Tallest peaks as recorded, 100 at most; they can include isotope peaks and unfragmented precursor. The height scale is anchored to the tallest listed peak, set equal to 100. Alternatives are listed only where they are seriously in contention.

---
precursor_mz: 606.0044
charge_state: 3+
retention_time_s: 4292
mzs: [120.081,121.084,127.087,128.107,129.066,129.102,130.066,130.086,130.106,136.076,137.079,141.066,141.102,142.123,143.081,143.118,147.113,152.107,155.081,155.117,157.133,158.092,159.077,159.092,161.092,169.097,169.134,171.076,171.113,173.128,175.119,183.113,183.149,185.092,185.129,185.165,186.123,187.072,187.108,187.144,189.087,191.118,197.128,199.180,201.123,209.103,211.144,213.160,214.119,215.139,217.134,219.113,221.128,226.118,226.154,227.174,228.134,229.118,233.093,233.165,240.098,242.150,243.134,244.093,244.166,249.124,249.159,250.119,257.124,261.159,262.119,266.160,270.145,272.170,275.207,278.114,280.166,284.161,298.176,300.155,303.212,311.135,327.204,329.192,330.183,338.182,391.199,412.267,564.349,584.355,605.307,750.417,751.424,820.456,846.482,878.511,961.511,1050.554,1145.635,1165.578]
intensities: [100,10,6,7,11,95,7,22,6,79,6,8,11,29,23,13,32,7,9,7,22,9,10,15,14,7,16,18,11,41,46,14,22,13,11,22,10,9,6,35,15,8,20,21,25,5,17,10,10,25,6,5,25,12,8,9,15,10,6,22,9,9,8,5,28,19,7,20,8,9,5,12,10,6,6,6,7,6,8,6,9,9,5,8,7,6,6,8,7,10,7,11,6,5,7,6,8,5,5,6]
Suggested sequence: ITTVQQAIDYVTAHKK
Match probability: 0.99
Competing matches: none found
PTMs: none
Elemental formula: C81H134N22O25
Calculated mass: 1814.9890 Da
Precursor mass error: +1.3 ppm
Explained intensity: 26%
Cleavages seen: 8 of 15
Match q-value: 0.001
Peak annotations:
- y1-H2O, 129.102
- y1-NH3, 130.086
- y1-H2O M+1, 130.106
- Y immonium, 136.076
- Y immonium M+1, 137.079
- y1, 147.113
- a2, 187.144
- b2-H2O, 197.128
- b2, 215.139
- y2, 275.207
- b3-H2O, 298.176
- y3, 412.267
- y5, 584.355
- y7, 846.482
- y8, 961.511
- y10, 1145.635

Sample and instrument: Long-term metaproteomics, resolved with metagenomes, was combined with ex situ kinetic tests to study the ecophysiology of a nitrous oxide (N2O)-emitting wastewater treatment plant community across seasons. The aim was to find the environmental and operational triggers of nitrification imbalance that lead to N2O emissions. Runs are activated sludge biomass samples collected over time. Conditions of this sample: organism: wastewater treatment plant microbial community; extract: total protein, tryptic peptides. Digestion was done with trypsin. Acquisition: HCD on Q Exactive Plus.